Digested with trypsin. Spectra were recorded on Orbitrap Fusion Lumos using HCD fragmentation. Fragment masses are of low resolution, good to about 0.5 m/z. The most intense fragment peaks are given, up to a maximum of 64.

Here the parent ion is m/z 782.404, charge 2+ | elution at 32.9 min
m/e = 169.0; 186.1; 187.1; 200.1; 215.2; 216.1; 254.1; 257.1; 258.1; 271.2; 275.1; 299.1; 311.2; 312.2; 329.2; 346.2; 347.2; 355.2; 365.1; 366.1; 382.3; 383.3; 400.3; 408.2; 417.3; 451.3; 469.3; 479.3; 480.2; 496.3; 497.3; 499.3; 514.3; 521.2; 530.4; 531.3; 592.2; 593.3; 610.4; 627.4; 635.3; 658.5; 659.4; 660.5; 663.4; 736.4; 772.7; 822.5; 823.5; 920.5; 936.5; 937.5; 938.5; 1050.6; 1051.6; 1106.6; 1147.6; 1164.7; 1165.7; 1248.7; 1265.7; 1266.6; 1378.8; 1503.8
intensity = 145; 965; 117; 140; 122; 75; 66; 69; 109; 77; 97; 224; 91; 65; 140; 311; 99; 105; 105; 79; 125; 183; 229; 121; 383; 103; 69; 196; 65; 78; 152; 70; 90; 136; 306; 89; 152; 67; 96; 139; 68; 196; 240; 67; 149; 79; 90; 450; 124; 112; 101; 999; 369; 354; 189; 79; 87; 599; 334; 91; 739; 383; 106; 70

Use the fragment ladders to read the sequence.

Precursor at m/z 782.404 and 2+, hence neutral mass 1562.793 Da.

From a start of water plus a proton (19.018), the y ions read from the C-terminal end:
y2 275.1: +256.1 = tentatively K/Q + K/Q
y3 346.2: +71.1 = A
y4 417.3: +71.1 = A
y5 530.4: +113.1 = L/I
y6 659.4: +129.0 = E
y7 822.5: +163.1 = Y
y8 937.5: +115.0 = D
y9 1050.6: +113.1 = L/I
y10 1164.7: +114.1 = N
y11 1265.7: +101.0 = T
y12 1378.8: +113.1 = L/I
Step from the final y ion to the whole peptide (MH+): 185.0 = a gap (could be A + N, or G + K/Q, in either order)

b series, read from the N-terminus, beginning at a proton (1.007):
b2 186.1: +185.1 = a gap (could be A + N, or G + K/Q, in either order)
b3 299.1: +113.0 = L/I
b4 400.3: +101.2 = T
b5 514.3: +114.0 = N
b6 627.4: +113.1 = L/I
b ion 1147.6: +520.2 = a stretch that the mass alone does not identify

Partial sequence: {185.1}LTNLDYELAA{256.1}. L stands for leucine or isoleucine, which have the same mass.

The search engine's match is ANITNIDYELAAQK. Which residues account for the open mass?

185.1: AN, 185.080 by calculation
256.1: QK, 256.154 by calculation
The peptide's calculated mass is 1562.794 Da.

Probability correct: 99%
Peak assignments:
| m/z | ion |
|---|---|
| 169.0 | b2-NH3 |
| 186.1 | b2 |
| 257.1 | y2-H2O |
| 258.1 | y2-NH3 |
| 271.2 | a3 |
| 275.1 | y2 |
| 299.1 | b3 |
| 329.2 | y3-NH3 |
| 346.2 | y3 |
| 382.3 | b4-H2O |
| 383.3 | b4-NH3 |
| 400.3 | b4 |
| 417.3 | y4 |
| 469.3 | y8²⁺ |
| 496.3 | b5-H2O |
| 497.3 | b5-NH3 |
| 514.3 | b5 |
| 530.4 | y5 |
| 531.3 | y5 iso1 |
| 610.4 | b6-NH3 |
| 627.4 | b6 |
| 659.4 | y6 |
| 660.5 | y6 iso1 |
| 822.5 | y7 |
| 823.5 | y7 iso1 |
| 920.5 | y8-NH3 |
| 937.5 | y8 |
| 938.5 | y8 iso1 |
| 1050.6 | y9 |
| 1051.6 | y9 iso1 |
| 1147.6 | b10 |
| 1164.7 | y10 |
| 1165.7 | y10 iso1 |
| 1248.7 | y11-NH3 |
| 1265.7 | y11 |
| 1266.6 | y11 iso1 |
| 1378.8 | y12 |